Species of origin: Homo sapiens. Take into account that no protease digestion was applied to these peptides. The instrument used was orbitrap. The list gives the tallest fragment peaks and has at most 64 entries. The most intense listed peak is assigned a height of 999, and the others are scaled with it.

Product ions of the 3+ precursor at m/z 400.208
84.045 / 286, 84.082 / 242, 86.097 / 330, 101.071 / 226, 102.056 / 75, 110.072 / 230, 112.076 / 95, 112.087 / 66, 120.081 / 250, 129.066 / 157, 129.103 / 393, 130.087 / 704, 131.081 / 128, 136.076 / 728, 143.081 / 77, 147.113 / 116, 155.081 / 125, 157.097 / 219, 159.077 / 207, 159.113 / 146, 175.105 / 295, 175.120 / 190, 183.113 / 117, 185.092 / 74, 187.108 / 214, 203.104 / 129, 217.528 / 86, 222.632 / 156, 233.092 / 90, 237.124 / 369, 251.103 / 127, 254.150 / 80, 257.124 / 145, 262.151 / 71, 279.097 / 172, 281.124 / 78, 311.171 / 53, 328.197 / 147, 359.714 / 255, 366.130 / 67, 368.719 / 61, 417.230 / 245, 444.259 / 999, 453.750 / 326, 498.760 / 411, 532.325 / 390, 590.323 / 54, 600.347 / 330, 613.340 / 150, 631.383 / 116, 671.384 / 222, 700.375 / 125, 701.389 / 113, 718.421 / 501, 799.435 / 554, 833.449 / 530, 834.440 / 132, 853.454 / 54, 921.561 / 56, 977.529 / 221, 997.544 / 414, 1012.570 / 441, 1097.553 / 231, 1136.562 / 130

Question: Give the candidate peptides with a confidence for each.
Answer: TTYDSVTRQK - near certain

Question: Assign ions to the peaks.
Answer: 444.259 internal SVTR; 136.076 imm(Y); 130.087 y1-NH3; 833.449 y7; 718.421 y6; 498.760 y8^2; 129.103 y1-H2O; 532.325 y4; 175.105 a2; 84.045 imm(Q-NH3); 359.714 y6^2; 417.230 y7^2; 84.082 imm(K-NH3); 1097.553 y9; 101.071 imm(Q); 203.104 b2; 147.113 y1; 631.383 y5; 701.389 y6-NH3; 185.092 b2-H2O; 366.130 internal YDS; 112.087 imm(R-NH3)

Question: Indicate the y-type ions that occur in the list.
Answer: y1, y4, y5, y6, y7, y8 and y9.